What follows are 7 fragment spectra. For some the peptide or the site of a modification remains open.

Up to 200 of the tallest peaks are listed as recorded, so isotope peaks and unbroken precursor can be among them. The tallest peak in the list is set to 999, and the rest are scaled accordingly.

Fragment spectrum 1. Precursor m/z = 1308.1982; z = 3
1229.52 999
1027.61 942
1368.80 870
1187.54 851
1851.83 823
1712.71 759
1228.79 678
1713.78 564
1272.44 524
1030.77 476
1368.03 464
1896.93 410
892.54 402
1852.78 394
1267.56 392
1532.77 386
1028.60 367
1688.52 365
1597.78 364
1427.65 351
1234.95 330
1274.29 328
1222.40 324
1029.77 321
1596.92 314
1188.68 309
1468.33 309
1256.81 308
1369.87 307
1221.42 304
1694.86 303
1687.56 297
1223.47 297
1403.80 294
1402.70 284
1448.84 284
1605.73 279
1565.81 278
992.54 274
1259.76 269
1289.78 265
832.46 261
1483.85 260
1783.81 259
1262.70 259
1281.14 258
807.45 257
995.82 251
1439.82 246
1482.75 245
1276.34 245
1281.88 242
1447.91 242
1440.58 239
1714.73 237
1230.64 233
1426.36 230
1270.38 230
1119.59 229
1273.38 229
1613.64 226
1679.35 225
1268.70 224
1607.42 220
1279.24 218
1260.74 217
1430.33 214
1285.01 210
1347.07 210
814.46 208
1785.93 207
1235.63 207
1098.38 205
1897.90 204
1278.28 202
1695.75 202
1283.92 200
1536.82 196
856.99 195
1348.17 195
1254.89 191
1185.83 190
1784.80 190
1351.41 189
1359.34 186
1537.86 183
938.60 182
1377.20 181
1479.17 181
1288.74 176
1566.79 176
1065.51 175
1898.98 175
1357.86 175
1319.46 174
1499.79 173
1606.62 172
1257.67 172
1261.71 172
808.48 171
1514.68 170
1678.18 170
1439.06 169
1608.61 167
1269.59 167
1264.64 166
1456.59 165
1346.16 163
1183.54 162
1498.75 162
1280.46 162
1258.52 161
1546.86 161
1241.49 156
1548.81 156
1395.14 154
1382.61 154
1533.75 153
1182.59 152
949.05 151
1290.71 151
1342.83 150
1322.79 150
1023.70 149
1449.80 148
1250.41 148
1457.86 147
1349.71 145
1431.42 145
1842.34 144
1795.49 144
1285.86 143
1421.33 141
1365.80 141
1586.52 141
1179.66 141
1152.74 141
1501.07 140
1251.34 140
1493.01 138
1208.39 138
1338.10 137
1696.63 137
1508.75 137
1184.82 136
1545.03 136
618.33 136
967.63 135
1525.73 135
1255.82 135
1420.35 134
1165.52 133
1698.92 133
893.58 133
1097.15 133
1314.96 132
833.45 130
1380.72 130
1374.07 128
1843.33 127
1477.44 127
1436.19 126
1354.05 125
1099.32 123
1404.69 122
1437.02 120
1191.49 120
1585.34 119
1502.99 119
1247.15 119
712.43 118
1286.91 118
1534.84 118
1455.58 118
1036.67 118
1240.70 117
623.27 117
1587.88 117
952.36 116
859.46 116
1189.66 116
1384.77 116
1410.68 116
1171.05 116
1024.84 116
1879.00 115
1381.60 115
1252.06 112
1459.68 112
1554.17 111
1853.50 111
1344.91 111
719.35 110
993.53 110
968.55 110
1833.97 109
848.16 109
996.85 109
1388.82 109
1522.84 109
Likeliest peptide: C[Carbamidomethyl]QDLTTLC[Carbamidomethyl]GGDTC[Carbamidomethyl]MVALSDEEYNTC[Carbamidomethyl]PAFYSQLMA via the M+1 peak
Conf.: fair, 65%
Other candidates: C[Carbamidomethyl]QDLTTLC[Carbamidomethyl]GGDTC[Carbamidomethyl]MVALSDEEYN[Deamidated]TC[Carbamidomethyl]PAFYSQLMA - speculative, 20%
Deamidation and a 13C precursor both add about 1 Da.
Protein match: Uncharacterized protein (CHLRE_08g368850v5, A8J460)
Peak labels for the leading candidate:
* 1027.61 = y9
* 1187.54 = y10
* 1712.71 = b15
* 1713.78 = b15 isotope
* 1368.03 = b24++
* 1896.93 = b17
* 1028.60 = y9 isotope
* 1596.92 = b28-H2O++
* 1188.68 = y10 isotope
* 1221.42 = b11
* 1694.86 = y14
* 1403.80 = y12 isotope
* 1402.70 = y12
* 1605.73 = b28++
* 1565.81 = y13
* 992.54 = b8 or b18++
* 832.46 = b7
* 1483.85 = b13 isotope
* 1783.81 = b16
* 1482.75 = b13
* 1613.64 = b14
* 1897.90 = b17 isotope
* 1695.75 = y14 isotope
* 1784.80 = b16 isotope
* 1288.74 = y11
* 1566.79 = y13 isotope
* 949.05 = b17++
* 618.33 = b5
* 833.45 = b7 isotope
* 712.43 = y6
* 859.46 = y7
* 719.35 = b6

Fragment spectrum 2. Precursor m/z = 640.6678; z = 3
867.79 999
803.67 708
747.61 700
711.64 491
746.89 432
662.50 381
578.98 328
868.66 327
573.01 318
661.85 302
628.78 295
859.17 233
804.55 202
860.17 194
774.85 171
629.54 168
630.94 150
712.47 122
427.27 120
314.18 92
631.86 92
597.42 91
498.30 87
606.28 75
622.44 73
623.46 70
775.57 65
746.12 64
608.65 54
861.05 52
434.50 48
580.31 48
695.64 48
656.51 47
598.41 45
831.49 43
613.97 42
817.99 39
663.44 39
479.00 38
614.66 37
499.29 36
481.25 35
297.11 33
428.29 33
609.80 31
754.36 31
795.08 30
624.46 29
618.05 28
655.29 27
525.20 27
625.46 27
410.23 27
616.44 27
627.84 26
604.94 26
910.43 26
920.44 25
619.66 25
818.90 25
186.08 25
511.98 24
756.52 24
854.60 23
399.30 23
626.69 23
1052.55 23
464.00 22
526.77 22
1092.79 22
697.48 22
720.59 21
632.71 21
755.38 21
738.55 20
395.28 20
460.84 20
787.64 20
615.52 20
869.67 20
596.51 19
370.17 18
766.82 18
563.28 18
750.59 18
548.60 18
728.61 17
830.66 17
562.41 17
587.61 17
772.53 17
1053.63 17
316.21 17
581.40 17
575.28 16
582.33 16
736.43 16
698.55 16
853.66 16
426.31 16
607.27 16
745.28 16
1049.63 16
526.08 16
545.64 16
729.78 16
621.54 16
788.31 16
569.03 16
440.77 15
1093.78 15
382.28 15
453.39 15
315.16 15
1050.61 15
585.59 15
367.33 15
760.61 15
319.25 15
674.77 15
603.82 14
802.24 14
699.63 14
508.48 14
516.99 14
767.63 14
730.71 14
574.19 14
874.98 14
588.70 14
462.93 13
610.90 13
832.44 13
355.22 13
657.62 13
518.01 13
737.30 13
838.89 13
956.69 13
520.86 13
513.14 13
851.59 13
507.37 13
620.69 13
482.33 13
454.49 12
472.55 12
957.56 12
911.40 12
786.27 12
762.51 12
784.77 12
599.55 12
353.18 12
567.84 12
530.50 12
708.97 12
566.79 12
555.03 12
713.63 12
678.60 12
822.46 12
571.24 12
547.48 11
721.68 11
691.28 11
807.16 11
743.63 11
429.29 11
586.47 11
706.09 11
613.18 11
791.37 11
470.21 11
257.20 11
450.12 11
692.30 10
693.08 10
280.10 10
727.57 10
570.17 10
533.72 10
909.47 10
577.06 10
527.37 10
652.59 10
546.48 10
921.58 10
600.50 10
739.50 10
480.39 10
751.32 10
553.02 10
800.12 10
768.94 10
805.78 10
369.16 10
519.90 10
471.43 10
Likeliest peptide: GQQLAVPQDESQVLHAAK via the M+1 peak
Conf.: good, 90%
Other candidates: n/a
Share of listed intensity explained: 44%
Protein match: Methionyl-tRNA formyltransferase, mitochondrial (CHLRE_12g560550v5, A0A2K3D5I7)
Residues the ladder does not order: G1-Q2, P7-L14, H15-K18
Peak labels:
* 867.79 = y16++
* 803.67 = y15++
* 747.61 = b14++
* 711.64 = y13++
* 746.89 = y14++
* 578.98 = y16+++
* 661.85 = y12++
* 427.27 = b4
* 314.18 = b3
* 597.42 = b6
* 498.30 = b5
* 580.31 = b6-NH3
* 598.41 = b6 isotope
* 499.29 = b5 isotope
* 481.25 = b5-NH3
* 297.11 = b3-NH3
* 428.29 = b4 isotope
* 410.23 = b4-NH3
* 186.08 = b2
* 581.40 = b6-NH3 isotope
* 482.33 = b5-NH3 isotope

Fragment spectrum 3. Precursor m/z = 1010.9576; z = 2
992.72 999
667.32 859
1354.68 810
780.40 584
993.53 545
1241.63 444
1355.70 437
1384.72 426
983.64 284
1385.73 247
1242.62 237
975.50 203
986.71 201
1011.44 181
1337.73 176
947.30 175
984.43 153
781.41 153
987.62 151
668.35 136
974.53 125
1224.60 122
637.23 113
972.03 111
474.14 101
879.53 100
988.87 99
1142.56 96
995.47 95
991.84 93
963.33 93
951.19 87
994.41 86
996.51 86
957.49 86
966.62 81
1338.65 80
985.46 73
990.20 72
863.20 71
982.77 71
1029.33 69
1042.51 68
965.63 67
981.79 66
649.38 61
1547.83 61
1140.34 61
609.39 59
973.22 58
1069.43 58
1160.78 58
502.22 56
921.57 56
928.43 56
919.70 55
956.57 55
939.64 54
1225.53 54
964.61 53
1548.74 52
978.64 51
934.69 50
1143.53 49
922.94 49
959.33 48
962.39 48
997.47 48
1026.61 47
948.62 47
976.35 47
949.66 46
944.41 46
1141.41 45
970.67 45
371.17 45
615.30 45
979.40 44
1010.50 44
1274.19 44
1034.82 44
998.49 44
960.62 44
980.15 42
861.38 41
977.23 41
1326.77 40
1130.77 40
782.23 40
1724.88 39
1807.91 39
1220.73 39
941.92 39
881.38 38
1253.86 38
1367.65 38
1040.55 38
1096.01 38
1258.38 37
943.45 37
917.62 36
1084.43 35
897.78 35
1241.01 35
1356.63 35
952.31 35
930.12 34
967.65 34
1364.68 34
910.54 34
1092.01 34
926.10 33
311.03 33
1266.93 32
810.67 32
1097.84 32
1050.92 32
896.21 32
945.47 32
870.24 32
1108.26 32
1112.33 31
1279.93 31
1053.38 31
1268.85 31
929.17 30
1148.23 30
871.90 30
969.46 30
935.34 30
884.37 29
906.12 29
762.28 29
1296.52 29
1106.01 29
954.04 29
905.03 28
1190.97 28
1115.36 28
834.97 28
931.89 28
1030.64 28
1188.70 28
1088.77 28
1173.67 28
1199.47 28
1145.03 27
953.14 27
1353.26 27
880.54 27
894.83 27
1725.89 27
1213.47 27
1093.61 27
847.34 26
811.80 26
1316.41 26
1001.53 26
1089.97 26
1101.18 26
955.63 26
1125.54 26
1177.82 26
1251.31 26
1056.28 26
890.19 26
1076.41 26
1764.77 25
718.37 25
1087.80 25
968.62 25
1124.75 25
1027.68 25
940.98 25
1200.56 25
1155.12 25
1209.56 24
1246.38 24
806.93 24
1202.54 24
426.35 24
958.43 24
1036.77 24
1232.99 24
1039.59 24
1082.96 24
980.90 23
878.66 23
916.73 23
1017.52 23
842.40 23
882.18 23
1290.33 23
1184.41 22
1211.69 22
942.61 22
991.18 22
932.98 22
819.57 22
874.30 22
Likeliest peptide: YFYYPFNFVLPTGDMF
Conf.: firm, 99%
Other candidates: n/a
Share of listed intensity explained: 38%
Termini: one end was not made by the enzyme
Residues the ladder does not order: Y1-Y3, P5-F6, P11-D14, M15-F16
Peak labels:
* 667.32 = y6
* 1354.68 = b10
* 780.40 = y7
* 1241.63 = b9
* 1355.70 = b10 isotope
* 1384.72 = y12
* 1385.73 = y12 isotope
* 1242.62 = b9 isotope
* 1337.73 = b10-NH3
* 781.41 = y7 isotope
* 668.35 = y6 isotope
* 1224.60 = b9-NH3
* 637.23 = b4
* 474.14 = b3
* 879.53 = y8
* 1142.56 = b8
* 995.47 = b7
* 1338.65 = b10-NH3 isotope
* 1547.83 = y13
* 1225.53 = b9-NH3 isotope
* 1548.74 = y13 isotope
* 1143.53 = b8 isotope
* 1026.61 = y9
* 1724.88 = b14
* 881.38 = b6
* 1367.65 = y12-NH3
* 880.54 = y8 isotope
* 1725.89 = b14 isotope
* 1125.54 = b8-NH3
* 1027.68 = y9 isotope
* 882.18 = b6 isotope

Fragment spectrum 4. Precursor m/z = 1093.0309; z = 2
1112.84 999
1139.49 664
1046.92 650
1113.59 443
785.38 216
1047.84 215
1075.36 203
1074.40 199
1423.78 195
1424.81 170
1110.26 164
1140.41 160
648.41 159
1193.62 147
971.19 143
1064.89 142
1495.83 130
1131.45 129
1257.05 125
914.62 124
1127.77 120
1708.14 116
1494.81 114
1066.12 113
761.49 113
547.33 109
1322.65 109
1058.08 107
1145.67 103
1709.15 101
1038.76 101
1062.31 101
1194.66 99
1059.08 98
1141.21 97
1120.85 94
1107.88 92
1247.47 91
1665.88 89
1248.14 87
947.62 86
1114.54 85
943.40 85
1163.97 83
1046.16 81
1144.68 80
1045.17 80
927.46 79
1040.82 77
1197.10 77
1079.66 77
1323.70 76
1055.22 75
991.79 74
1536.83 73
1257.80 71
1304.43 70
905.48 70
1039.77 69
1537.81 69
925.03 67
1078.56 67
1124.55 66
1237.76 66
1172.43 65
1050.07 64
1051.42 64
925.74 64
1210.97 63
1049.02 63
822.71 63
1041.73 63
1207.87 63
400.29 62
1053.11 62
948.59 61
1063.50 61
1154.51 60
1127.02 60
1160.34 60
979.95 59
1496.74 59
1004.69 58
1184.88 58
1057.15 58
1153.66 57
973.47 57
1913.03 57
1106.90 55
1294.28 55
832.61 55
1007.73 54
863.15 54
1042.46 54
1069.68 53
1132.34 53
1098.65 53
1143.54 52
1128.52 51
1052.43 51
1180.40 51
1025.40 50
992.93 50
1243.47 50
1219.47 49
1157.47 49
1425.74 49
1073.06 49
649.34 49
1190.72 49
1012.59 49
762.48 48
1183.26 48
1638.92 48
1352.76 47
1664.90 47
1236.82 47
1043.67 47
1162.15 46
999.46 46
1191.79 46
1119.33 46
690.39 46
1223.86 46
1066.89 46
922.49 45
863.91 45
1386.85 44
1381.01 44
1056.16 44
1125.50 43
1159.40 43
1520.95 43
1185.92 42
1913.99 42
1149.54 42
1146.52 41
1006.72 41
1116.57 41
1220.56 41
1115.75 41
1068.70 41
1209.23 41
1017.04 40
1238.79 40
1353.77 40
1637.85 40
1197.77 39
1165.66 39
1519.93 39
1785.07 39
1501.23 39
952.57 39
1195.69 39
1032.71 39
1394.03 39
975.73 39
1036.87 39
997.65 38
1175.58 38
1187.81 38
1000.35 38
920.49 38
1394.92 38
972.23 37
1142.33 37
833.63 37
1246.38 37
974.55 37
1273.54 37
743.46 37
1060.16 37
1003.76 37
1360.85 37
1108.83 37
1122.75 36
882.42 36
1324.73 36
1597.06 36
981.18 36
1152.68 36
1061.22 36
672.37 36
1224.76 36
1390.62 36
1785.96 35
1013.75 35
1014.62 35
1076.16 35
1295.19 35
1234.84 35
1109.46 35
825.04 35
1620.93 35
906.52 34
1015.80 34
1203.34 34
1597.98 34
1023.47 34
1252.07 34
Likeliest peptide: SGLVYGLATEDMDALTFGAPR via the M+1 peak
Conf.: good, 90%
Other candidates: n/a
Share of listed intensity explained: 15%
Protein match: Flap endonuclease 1 (FEN1, A8J2Z9)
Residues the ladder does not order: S1-V4, G6-L7, A8-T9, A14-L15, G18-A19, P20-R21
Peak labels:
* 1423.78 = y13 or b14
* 648.41 = y6
* 1193.62 = y11
* 1495.83 = y14 isotope
* 914.62 = y17++
* 1494.81 = y14
* 761.49 = b8 or y7
* 547.33 = y5
* 1322.65 = y12
* 1194.66 = y11 isotope
* 947.62 = y9
* 1323.70 = y12 isotope
* 1536.83 = b15
* 1537.81 = b15 isotope
* 1078.56 = y10
* 400.29 = y4
* 948.59 = y9 isotope
* 1913.03 = b19
* 832.61 = y8
* 649.34 = y6 isotope
* 1638.92 = b16 isotope
* 1352.76 = b13
* 1664.90 = y16
* 690.39 = b7
* 1913.99 = b19 isotope
* 1353.77 = b13 isotope
* 1637.85 = b16
* 1175.58 = y11-H2O
* 833.63 = y8 isotope
* 672.37 = b7-H2O

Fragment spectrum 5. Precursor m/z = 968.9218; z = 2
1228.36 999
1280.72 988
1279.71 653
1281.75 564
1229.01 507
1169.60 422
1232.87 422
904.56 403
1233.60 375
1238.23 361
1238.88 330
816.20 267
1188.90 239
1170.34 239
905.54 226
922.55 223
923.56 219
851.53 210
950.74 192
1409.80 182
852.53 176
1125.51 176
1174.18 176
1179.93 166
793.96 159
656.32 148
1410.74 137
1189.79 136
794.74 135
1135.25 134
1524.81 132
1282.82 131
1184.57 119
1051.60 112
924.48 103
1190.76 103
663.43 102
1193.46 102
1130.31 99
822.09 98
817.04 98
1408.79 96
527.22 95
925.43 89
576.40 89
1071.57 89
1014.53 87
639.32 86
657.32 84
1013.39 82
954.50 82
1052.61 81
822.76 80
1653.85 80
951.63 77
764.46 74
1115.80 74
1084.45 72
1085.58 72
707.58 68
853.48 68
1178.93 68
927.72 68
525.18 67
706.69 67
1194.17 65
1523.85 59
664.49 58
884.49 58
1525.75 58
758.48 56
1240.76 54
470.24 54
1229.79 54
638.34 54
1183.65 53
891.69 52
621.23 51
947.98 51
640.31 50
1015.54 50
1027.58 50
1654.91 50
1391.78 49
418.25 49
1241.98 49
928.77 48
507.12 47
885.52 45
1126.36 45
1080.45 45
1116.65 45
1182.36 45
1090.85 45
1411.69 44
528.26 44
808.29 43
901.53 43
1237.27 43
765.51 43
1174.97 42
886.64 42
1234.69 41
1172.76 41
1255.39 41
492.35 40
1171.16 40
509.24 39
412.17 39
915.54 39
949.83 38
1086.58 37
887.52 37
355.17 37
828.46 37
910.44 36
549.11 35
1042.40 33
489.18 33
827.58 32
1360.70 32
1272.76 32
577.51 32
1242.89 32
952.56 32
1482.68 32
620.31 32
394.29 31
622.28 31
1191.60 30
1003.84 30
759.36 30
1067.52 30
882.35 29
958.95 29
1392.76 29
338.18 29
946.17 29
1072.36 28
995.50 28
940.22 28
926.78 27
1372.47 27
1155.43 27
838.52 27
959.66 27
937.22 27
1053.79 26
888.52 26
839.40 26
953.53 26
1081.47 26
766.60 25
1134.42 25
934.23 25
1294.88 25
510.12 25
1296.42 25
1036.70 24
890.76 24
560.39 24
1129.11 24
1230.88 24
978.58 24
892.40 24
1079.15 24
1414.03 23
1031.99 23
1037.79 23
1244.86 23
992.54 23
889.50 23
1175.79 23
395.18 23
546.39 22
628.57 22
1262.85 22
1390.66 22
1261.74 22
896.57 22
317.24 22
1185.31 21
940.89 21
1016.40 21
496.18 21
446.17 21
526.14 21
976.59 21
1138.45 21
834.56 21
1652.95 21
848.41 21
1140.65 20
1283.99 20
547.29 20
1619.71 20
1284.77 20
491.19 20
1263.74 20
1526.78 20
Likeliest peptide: GPQEDEPMEASTSSATAAR via the M+2 peak
Conf.: firm, 98%
Other candidates: n/a
Share of listed intensity explained: 16%
Protein match: Snurportin-1 (CHLRE_16g666000v5, A0A2K3CTV5)
Residues the ladder does not order: G1-E4, P7-M8, S14-A15, A17-R19
Peak labels:
* 1279.71 = y13
* 922.55 = y10
* 851.53 = y9
* 656.32 = b6
* 1051.60 = y11
* 663.43 = y7
* 1408.79 = y14
* 527.22 = b5
* 576.40 = y6
* 639.32 = b6-NH3
* 657.32 = b6 isotope
* 1013.39 = b9
* 1052.61 = y11 isotope
* 764.46 = y8
* 1084.45 = b10
* 664.49 = y7 isotope
* 884.49 = b8
* 638.34 = b6-H2O
* 418.25 = y4
* 528.26 = b5 isotope
* 765.51 = y8 isotope
* 509.24 = b5-H2O
* 412.17 = b4
* 577.51 = y6 isotope
* 394.29 = b4-H2O
* 1067.52 = b10-NH3
* 995.50 = b9-H2O
* 1390.66 = y14-H2O
* 317.24 = y3

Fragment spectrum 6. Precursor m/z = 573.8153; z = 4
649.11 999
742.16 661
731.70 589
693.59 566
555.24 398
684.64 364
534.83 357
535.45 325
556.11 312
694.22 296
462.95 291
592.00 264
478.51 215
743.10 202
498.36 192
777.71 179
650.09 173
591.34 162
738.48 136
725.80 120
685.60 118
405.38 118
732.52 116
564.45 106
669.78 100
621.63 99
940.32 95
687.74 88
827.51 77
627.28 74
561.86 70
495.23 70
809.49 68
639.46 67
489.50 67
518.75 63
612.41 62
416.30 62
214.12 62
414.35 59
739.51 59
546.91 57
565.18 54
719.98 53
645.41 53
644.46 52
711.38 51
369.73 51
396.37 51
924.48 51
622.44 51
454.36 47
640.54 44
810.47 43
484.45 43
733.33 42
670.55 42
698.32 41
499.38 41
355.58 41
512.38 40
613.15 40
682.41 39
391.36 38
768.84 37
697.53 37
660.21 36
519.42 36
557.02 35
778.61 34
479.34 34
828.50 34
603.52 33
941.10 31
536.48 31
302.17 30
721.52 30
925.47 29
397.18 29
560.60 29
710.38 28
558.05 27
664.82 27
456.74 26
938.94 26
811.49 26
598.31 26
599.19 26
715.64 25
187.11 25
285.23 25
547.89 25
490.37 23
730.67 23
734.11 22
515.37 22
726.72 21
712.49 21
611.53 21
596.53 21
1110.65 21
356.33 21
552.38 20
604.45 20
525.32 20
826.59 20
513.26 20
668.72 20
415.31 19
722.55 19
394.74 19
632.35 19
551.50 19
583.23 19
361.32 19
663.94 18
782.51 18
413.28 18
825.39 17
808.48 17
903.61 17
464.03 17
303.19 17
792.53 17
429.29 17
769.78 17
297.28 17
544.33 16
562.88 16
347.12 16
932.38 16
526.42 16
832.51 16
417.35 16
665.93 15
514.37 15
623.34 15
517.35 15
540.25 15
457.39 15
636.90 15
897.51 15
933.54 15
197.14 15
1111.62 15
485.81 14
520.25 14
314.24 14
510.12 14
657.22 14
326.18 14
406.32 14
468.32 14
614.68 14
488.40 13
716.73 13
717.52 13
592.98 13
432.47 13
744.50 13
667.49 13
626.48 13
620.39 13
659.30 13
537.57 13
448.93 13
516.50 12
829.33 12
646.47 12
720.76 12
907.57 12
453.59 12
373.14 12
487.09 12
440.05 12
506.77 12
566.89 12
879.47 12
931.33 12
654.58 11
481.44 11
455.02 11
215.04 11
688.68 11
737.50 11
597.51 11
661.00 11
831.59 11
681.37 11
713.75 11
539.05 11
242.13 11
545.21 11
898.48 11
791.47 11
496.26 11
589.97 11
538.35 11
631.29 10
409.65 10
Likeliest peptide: VNAKPEVADADLLKPWQLQR via the M+1 peak
Conf.: firm, 99%
Other candidates: n/a
Share of listed intensity explained: 45%
Protein match: Uncharacterized protein (CHLRE_04g215950v5, A8J9P9)
Residues the ladder does not order: P5-E6, K14-Q17, L18-R20
Peak labels:
* 649.11 = y10++
* 742.16 = y12++
* 731.70 = y19+++
* 693.59 = y18+++
* 684.64 = y11++
* 534.83 = y8++
* 462.95 = b9++
* 478.51 = y7++
* 498.36 = b10++
* 777.71 = y13++
* 591.34 = y9++
* 738.48 = b7
* 405.38 = b8++
* 669.78 = y17+++
* 940.32 = y16++
* 639.46 = b6
* 416.30 = y3
* 214.12 = b2
* 739.51 = b7 isotope
* 924.48 = b9
* 925.47 = b9 isotope
* 1110.65 = b11
* 417.35 = y3 isotope
* 1111.62 = b11 isotope

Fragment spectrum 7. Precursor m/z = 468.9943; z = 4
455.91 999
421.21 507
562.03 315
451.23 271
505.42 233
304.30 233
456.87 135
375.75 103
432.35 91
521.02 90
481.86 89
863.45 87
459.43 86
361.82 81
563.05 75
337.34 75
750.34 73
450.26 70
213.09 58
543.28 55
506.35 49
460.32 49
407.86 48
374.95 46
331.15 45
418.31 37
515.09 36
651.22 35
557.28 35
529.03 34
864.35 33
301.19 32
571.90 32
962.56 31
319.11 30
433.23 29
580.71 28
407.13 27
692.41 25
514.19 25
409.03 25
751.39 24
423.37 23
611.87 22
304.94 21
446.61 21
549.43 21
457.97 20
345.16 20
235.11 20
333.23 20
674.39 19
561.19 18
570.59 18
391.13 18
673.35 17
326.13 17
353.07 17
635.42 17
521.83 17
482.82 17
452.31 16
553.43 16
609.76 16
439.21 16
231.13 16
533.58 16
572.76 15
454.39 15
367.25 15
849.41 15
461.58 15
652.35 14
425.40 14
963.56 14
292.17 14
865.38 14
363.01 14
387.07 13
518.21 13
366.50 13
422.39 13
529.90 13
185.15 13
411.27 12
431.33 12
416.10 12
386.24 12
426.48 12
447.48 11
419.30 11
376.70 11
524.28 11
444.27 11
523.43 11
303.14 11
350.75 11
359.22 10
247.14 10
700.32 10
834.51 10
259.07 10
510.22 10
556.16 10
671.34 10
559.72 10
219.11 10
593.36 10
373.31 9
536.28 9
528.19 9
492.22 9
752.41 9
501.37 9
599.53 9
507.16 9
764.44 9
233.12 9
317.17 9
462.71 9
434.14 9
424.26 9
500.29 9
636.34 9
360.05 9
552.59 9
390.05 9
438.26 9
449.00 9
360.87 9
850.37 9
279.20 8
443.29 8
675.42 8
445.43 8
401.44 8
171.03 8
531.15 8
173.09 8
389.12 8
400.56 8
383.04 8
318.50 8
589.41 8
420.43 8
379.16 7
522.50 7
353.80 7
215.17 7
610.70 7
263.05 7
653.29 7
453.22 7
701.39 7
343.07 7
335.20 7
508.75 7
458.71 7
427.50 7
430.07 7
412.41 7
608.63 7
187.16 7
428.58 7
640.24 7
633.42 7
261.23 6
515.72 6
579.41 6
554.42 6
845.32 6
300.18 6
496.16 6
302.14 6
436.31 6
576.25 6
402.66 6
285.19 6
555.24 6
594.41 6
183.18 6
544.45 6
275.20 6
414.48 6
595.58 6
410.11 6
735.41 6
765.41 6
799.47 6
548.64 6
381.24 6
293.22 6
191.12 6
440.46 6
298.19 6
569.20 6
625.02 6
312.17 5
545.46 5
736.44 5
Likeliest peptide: YKDEDVLVPITVGMHR via the M+1 peak
Conf.: firm, 99%
Other candidates: n/a
Share of listed intensity explained: 39%
Protein match: Glycosyl transferase CAP10 domain-containing protein (CHLRE_03g203793v5, A0A2K3DZN4)
Residues the ladder does not order: Y1-D5, P9-R16
Peak labels:
* 455.91 = y8++
* 562.03 = y10++
* 505.42 = y9++
* 304.30 = y8+++
* 375.75 = b6++
* 432.35 = b7++
* 481.86 = b8++
* 863.45 = b7
* 750.34 = b6
* 651.22 = b5
* 864.35 = b7 isotope
* 962.56 = b8
* 751.39 = b6 isotope
* 652.35 = b5 isotope
* 963.56 = b8 isotope

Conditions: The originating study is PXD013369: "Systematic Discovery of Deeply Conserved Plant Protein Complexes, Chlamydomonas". Taxon: Chlamydomonas reinhardtii. Conditions of this sample: run type: fraction series; strain: UTEX 2337 (cell wall-less); material: whole cells; extract: nuclear extract (CelLytic PN kit); method: size exclusion fractionation (BioSep-SEC-s4000), Orbitrap Fusion; fraction: 34. Digestion of the proteins employed trypsin. Fragment m/z values are accurate only to about 0.5.